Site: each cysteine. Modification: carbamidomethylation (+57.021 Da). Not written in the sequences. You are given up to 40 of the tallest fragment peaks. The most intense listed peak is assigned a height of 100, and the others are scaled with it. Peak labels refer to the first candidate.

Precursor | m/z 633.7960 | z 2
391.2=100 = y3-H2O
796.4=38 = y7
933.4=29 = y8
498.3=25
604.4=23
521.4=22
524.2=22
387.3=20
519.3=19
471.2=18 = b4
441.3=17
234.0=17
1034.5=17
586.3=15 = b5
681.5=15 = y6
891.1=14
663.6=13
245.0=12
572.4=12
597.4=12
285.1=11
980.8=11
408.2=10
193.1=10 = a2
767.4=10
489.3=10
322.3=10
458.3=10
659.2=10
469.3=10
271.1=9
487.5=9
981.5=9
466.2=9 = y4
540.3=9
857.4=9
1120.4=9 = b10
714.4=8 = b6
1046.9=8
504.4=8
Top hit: GYIHDQSGFDK
Est. probability: 0.99
Close rivals: n/a
Precursor mass error: +7.7 ppm
Share of listed intensity explained: 39%
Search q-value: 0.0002
Precursor neutral mass: 1265.577 Da

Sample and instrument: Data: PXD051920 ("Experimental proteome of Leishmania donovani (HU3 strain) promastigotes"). Origin (species): Leishmania donovani. Digestion was done with trypsin. Instrument for these spectra: LTQ Orbitrap Velos. Fragments were measured at unit resolution, so match them within 0.5 m/z.